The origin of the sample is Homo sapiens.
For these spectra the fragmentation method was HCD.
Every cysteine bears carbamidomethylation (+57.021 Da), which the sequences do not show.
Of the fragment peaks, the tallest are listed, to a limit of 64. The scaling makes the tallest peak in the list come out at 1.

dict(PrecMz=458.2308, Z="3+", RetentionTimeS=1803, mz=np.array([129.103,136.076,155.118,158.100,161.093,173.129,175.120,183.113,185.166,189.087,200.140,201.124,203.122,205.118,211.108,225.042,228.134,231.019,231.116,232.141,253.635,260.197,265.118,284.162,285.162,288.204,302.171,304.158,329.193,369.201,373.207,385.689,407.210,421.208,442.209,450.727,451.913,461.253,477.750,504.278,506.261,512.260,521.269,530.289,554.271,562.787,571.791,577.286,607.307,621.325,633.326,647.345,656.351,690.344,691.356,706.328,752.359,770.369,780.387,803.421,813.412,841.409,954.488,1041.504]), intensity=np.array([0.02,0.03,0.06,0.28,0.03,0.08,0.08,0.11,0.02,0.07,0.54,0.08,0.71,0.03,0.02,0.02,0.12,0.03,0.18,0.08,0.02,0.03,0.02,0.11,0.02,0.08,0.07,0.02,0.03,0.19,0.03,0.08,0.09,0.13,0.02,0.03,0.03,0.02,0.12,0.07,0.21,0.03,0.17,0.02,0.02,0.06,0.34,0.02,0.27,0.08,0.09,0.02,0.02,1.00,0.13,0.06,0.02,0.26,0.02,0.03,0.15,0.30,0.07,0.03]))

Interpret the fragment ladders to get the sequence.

At charge 3+, a precursor m/z of 458.2308 gives a neutral mass of 1371.671 Da.

y ladder, read from the C-terminal end, beginning with water plus a proton (19.018):
y1 175.120: +156.102 = R
y2 232.141: +57.021 = G
y3 369.201: +137.060 = H
y4 506.261: +137.060 = H
y5 607.307: +101.046 = T
y6 770.369: +163.062 = Y
y7 841.409: +71.040 = A
y8 954.488: +113.079 = L/I
End of the y ladder to MH+: 418.19 = a gap of unknown composition

Reading, N- to C-terminus: <gap 418.19>LAYTHHGR (unresolved stretches are given as masses). Any L could be I.

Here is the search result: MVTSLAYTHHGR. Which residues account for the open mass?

Gap 418.19 -> MVTS (418.189)
Total: 1371.672 Da calculated, 1371.671 Da from the precursor.

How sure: confident, 99%
Peak assignments: 203.122 a2, 571.791 y10++, 841.409 y7, 607.307 y5, 770.369 y6, 506.261 y4, 369.201 y3, 231.116 b2, 521.269 y9++, 421.208 y7++, 477.750 y8++, 284.162 internal TSL-H2O, 183.113 internal VT-H2O, 201.124 internal VT, 175.120 y1, 621.325 y11++, 232.141 y2, 385.689 y6++, 173.129 internal VT-CO, 954.488 y8, 302.171 internal TSL, 189.087 internal TS, 562.787 y10-H2O++, 373.207 internal TSLA, 161.093 internal TS-CO, 136.076 imm(Y), 512.260 y9-H2O++, 304.158 y5++, 253.635 y4++, 752.359 y6-H2O, 265.118 internal YT